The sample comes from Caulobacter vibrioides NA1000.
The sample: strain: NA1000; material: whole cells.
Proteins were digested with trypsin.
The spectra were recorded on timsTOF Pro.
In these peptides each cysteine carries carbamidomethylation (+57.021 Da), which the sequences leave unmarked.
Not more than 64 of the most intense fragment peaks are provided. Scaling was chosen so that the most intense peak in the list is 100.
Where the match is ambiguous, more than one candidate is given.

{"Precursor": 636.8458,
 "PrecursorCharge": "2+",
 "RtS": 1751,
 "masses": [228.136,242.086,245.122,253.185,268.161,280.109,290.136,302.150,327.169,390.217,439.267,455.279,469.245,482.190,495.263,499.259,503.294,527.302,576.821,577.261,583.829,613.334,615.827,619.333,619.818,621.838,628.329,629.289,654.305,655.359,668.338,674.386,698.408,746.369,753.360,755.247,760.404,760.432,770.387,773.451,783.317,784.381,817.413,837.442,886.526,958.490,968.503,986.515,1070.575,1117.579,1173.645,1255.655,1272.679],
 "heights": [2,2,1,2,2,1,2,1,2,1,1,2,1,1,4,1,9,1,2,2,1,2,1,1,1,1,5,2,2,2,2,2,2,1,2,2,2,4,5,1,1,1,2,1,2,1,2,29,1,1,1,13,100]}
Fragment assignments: y2-NH3 (245.122); y3-NH3 (302.150); y4 (390.217); b8-NH3^2 (469.245); y5 (503.294); b4 (527.302); p-NH3^2 (628.329); b5 (655.359); y7 (746.369); b6-NH3 (753.360); b6 (770.387); y8 (817.413)
Leading candidate: RLWAQDLAGSR, probability 90%
PTMs: none; Elemental formula: C55H89N19O16; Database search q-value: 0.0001; Source protein: Argininosuccinate lyase (argH, Q9A683); Position in protein: 26-36; Organism: Caulobacter vibrioides; Precursor neutral mass: 1271.677 Da